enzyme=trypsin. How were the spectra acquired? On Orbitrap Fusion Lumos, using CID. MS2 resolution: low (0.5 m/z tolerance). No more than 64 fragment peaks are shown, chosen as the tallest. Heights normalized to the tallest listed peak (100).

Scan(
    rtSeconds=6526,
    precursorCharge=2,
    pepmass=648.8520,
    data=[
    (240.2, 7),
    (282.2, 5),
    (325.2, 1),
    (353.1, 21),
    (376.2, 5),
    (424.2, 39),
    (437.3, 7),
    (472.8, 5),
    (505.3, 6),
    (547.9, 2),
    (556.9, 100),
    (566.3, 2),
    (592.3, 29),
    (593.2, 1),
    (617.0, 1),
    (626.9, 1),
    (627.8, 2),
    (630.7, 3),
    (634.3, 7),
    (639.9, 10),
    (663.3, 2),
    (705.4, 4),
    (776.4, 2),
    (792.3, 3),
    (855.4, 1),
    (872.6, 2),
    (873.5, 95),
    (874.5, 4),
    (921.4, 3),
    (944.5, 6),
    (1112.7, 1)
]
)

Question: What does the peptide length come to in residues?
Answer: 11 residues in total.

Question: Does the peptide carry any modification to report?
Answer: Yes. Present: acetylation on the N-terminus and a TMT 6/10/11-plex tag on K11.

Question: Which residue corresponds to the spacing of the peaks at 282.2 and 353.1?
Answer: The distance between the peaks is 70.9, which fits the residue mass of alanine (A), 71.0.

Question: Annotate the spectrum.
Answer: 282.2 b3, 325.2 a4, 353.1 b4, 376.2 y1, 424.2 b5, 437.3 y6^2, 472.8 y7^2, 505.3 y2, 556.9 y9^2, 592.3 b7, 593.2 b7 isotope, 634.3 y3, 639.9 prec-H2O^2, 663.3 b8, 705.4 y4, 792.3 b9, 855.4 y6-H2O, 873.5 y6, 874.5 y6 isotope, 921.4 b10, 944.5 y7

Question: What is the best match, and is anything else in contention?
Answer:
* (ac)-AAPAAPAAEEK(tmt), probability 0.99

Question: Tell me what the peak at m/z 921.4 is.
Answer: That peak, m/z 921.4, is b10: the first 10 residues (AAPAAPAAEE), charge 1+.

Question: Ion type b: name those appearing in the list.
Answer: b3, b4, b5, b7, b8, b9 and b10.

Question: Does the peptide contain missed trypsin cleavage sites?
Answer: None were missed.

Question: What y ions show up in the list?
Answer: y1, y2, y3, y4, y6, y7 and y9.